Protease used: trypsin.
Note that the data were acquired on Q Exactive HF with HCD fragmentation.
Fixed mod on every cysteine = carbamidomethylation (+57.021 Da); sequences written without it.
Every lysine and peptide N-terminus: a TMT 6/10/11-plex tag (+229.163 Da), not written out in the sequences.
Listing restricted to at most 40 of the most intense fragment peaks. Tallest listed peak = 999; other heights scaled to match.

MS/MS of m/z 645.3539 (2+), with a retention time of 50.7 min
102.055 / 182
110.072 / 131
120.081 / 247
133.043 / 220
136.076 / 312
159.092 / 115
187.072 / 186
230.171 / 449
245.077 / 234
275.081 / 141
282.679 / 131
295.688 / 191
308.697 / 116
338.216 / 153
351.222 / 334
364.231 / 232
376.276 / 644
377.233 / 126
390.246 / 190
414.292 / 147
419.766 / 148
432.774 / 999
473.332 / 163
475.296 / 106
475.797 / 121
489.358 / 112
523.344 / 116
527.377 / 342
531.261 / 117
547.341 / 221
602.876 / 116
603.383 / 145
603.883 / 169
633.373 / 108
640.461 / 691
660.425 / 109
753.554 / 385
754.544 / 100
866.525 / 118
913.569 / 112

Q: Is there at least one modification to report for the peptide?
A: No, none to report.

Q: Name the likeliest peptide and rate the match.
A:
1. ALLLLCGGED (prob. 0.99)

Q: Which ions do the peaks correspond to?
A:
Imm-E: 102.055
Imm-C(cam): 133.043
intact tag: 230.171
y2-H2O: 245.077
CGG internal: 275.081
b2: 414.292
b3: 527.377
b4: 640.461
b6: 913.569

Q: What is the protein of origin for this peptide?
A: Annexin A5 (Anxa5, P14668), residues 309 to 318.

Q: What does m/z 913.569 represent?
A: m/z 913.569 is due to b6, that is, the first 6 residues (ALLLLC), charge 1+.

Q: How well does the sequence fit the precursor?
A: Compared with the calculated m/z (645.3523), the error amounts to +2.5 ppm.